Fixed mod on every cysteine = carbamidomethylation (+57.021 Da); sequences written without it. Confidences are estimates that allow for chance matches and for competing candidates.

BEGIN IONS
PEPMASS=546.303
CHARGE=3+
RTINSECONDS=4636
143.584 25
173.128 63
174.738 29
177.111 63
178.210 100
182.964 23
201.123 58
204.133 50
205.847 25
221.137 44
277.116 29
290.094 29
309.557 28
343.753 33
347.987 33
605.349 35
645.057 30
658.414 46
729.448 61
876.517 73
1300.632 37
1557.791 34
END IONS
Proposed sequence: TVFENVAFALEVIGK (confidence 90%)
Mods: none
Explained intensity: 37%
Bonds covered: 5 of 14
Measured neutral mass: 1635.887 Da
Residues whose order the peaks leave open: T1-V2, F3-A7, L10-I13, G14-K15
Ions assigned:
173.128	a2
201.123	b2
204.133	y2
658.414	y6
729.448	y7
876.517	y8

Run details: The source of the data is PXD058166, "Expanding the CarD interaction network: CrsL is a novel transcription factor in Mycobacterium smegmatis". Organism(s): Mycolicibacterium smegmatis. Sample details: material: cells; genotype: ApeB-FLAG; treatment: anhydrotetracycline induction; dose: 10 ng/mL anhydrotetracycline; time: stationary phase (24 h); medium: Middlebrook 7H9 with 0.2% glycerol and 0.05% Tween 80; extract: anti-FLAG immunoprecipitation eluate. The proteins underwent trypsin digestion. Instrument: Orbitrap Fusion Lumos, HCD.